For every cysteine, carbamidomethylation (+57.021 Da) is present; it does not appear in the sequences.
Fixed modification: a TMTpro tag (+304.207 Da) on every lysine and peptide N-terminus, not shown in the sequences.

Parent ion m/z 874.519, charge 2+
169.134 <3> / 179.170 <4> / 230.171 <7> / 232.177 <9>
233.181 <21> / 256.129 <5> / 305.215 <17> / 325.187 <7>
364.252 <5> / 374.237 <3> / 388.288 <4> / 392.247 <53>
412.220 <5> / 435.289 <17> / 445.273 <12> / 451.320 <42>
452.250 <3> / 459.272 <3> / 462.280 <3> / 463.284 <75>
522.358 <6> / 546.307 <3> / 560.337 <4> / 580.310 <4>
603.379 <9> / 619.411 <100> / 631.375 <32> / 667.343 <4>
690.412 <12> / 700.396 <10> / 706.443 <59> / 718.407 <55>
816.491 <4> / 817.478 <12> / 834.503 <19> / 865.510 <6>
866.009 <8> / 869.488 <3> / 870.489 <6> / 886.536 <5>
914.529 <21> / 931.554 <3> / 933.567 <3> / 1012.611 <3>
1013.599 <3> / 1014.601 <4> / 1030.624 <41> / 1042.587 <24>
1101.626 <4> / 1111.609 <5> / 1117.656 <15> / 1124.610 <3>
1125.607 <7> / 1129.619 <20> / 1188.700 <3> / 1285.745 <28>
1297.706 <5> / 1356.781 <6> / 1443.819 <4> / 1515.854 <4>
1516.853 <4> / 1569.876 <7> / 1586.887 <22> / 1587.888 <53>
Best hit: SAPASPVQSPAK - 99%
Formula: C65[13C]14H132N16[15N]4O23
Explained intensity: 81%
Source protein: Beta-adducin (ADD2, P35612)
Location: 596-607
Observed mass: 1747.023 Da
Stretches of unproven order: none
Peak annotations: 451.320 [y1], 522.358 [y2], 619.411 [y3], 706.443 [y4], 834.503 [y5], 933.567 [y6], 1030.624 [y7], 1117.656 [y8], 1188.700 [y9], 1285.745 [y10], 1356.781 [y11], 392.247 [b1], 463.284 [b2], 560.337 [b3], 631.375 [b4], 718.407 [b5], 914.529 [b7], 1042.587 [b8], 1129.619 [b9], 1297.706 [b11], 816.491 [y5-H2O], 817.478 [y5-NH3], 1012.611 [y7-H2O], 1013.599 [y7-NH3], 445.273 [b2-H2O], 700.396 [b5-H2O], 1111.609 [b9-H2O], 364.252 [a1], 435.289 [a2], 603.379 [a4], 690.412 [a5], 886.536 [a7], 1101.626 [a9], 865.510 [parent-H2O^2+], 866.009 [parent-NH3^2+], 256.129 [int PAS], 325.187 [int PVQ], 412.220 [int SPVQ], 452.250 [int PASPV], 580.310 [int PASPVQ], 305.215 [intact tag]

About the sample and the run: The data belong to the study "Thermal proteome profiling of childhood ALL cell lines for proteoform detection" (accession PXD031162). Sample origin: Homo sapiens. Experimental condition: material: cells; health: childhood B cell precursor acute lymphoblastic leukemia; extract: soluble protein after heat treatment; fraction: 57. Proteolysis: trypsin. Run on Q Exactive HF, fragmented with HCD.